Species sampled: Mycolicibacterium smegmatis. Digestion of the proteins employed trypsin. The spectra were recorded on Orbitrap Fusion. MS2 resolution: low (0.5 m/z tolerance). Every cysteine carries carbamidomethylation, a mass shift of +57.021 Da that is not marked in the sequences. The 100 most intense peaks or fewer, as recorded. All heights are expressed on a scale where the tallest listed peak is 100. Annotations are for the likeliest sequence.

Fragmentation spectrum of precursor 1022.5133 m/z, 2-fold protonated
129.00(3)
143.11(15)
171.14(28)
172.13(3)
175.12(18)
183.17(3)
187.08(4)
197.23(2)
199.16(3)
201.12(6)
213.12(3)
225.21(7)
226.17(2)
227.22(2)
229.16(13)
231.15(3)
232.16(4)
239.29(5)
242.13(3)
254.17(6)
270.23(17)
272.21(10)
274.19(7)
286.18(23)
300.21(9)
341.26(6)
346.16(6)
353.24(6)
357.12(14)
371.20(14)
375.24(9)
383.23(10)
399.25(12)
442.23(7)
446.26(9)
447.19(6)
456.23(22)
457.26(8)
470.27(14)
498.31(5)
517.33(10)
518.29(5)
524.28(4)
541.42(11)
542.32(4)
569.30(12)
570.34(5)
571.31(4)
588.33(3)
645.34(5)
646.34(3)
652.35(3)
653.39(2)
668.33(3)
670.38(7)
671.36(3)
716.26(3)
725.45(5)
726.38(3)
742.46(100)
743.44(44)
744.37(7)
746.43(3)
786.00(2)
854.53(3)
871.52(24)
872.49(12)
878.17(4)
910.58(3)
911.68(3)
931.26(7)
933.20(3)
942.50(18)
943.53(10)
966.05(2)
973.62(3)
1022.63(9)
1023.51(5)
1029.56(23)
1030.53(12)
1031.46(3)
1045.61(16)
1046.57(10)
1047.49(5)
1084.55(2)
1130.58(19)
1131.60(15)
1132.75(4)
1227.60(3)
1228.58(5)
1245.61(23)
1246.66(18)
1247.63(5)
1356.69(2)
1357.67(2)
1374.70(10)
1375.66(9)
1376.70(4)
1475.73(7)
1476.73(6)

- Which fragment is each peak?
  143.11 is a(2); 171.14 is b(2); 175.12 is y(1); 242.13 is a(3); 270.23 is b(3); 274.19 is y(2); 371.20 is a(4); 375.24 is y(3); 399.25 is b(4); 446.26 is y(4); 456.23 is b(5); 457.26 is b(5)+i; 517.33 is y(5); 518.29 is y(5)+i; 541.42 is a(6); 569.30 is b(6); 588.33 is y(6); 645.34 is y(7); 652.35 is b(7)-18; 670.38 is b(7); 671.36 is b(7)+i; 725.45 is y(8)-17; 726.38 is y(8)-17+i; 742.46 is y(8); 743.44 is y(8)+i; 854.53 is y(9)-17; 871.52 is y(9); 872.49 is y(9)+i; 942.50 is y(10); 943.53 is y(10)+i; 1029.56 is y(11); 1030.53 is y(11)+i; 1084.55 is b(11)-18; 1130.58 is y(12); 1131.60 is y(12)+i; 1227.60 is y(13)-18; 1228.58 is y(13)-17; 1245.61 is y(13); 1246.66 is y(13)+i; 1356.69 is y(14)-18; 1374.70 is y(14); 1375.66 is y(14)+i; 1475.73 is y(15); 1476.73 is y(15)+i

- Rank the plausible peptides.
  AVVEGITEDTSAEPGAAATVR [0.99]

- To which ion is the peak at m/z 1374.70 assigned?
  mz=1374.70; ion=y(14); description=the last 14 residues (EDTSAEPGAAATVR), charge 1+

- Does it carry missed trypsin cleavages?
  No.